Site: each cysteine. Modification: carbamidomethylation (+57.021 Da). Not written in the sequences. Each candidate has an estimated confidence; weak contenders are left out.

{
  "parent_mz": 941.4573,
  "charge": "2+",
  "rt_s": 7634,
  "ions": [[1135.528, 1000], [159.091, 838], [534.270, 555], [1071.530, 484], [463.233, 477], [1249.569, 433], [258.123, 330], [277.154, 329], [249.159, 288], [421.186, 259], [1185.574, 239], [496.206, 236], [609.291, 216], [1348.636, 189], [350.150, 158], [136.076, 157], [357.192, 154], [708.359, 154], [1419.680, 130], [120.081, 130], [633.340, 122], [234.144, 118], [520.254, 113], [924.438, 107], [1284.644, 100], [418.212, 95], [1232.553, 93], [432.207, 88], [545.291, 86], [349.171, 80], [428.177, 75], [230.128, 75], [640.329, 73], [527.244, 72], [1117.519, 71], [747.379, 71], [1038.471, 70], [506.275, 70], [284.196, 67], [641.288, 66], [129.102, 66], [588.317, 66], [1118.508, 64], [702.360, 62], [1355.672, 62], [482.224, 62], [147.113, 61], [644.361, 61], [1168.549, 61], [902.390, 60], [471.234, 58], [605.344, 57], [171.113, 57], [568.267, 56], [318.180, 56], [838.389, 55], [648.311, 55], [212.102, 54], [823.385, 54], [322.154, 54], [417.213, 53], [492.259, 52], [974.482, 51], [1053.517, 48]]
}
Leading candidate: LYWAVNPNTDVIM[Oxidation]DSK (confidence 0.99)
Modifications: oxidation on M13
Molecular formula: C84H128N20O27S
Monoisotopic mass: 1880.8979 Da
Error: +1.2 ppm
Explained intensity: 90%
Cleavages seen: 14 of 15
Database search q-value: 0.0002
Residues whose order the peaks leave open: L1-Y2
Matched peaks: y1-H2O = 129.102, Y immonium = 136.076, y1 = 147.113, W immonium = 159.091, internal AV = 171.113, internal NP = 212.102, internal WA-CO = 230.128, y2 = 234.144, a2 = 249.159, internal WA = 258.123, b2 = 277.154, internal YW-CO = 322.154, y3 = 349.171, internal YW = 350.150, internal WAV = 357.192, internal YWA = 421.186, internal PNTD = 428.177, y4-CH4SO = 432.207, b3 = 463.233, internal WAVN = 471.234, y4 = 496.206, a4 = 506.275, internal YWAV = 520.254, internal PNTDV = 527.244, b4 = 534.270, y5-CH4SO = 545.291, y10 2+ = 568.267, a5 = 605.344, y5 = 609.291, b5 = 633.340, internal PNTDVI = 640.329, y6-CH4SO = 644.361, y6 = 708.359, b6 = 747.379, y7 = 823.385, y8 = 924.438, y9-CH4SO = 974.482, y9 = 1038.471, y10-CH4SO = 1071.530, y10-H2O = 1117.519, y10-NH3 = 1118.508, y10 = 1135.528, y11-CH4SO = 1185.574, y11-NH3 = 1232.553, y11 = 1249.569, y12-CH4SO = 1284.644, y12 = 1348.636, y13-CH4SO = 1355.672, y13 = 1419.680

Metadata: Recorded for this sample: organism: microbial mat metagenome (Epsilon- and Gammaproteobacteria); material: filamentous microbial biofilm; setting: shallow-water marine gas vent, about 3 m depth; extract: total protein, Laemmli buffer and urea, in-gel trypsin digest; method: label-free nanoLC-MS/MS, C18, Q Exactive HF, data-dependent acquisition. The protease here was trypsin.